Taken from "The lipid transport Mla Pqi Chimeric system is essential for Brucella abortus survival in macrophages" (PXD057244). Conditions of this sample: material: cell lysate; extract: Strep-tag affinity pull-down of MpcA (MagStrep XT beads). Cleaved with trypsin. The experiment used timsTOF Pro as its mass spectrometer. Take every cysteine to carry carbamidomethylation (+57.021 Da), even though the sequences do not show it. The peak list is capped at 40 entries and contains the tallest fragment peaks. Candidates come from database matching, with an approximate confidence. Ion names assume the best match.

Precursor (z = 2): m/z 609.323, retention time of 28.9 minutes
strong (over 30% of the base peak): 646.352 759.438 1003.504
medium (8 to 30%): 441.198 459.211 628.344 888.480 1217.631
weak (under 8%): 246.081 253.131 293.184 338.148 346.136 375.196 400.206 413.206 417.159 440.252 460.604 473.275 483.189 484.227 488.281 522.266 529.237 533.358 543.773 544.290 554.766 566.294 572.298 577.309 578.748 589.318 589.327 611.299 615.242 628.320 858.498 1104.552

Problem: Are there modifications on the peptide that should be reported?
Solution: No, none to report.

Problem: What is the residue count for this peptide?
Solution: 11 residues in total.

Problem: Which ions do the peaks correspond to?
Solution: 375.20 = y(3)+, 488.28 = y(4)+, 589.33 = y(5)+, 646.35 = y(6)+, 759.44 = y(7)+, 888.48 = y(8)+, 1003.50 = y(9)+, 1104.55 = y(10)+, 459.21 = b(4)+, 572.30 = b(5)+, 628.34 = y(6)-H2O+, 543.77 = y(10)-H2O++, 441.20 = b(4)-H2O+, 611.30 = b(6)-H2O+, 1217.63 = prec+

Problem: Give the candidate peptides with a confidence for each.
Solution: LTDELGTIEAR, very strong, 99%

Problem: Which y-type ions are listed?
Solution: y3, y4, y5, y6, y7, y8, y9 and y10.

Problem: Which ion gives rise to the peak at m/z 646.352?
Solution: The ion at m/z 646.352 is y(6)+, corresponding to the last 6 residues (GTIEAR), charge 1+.

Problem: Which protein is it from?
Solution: Kinesin (BruAb1_1029, Q57DA5), residues 937 to 947.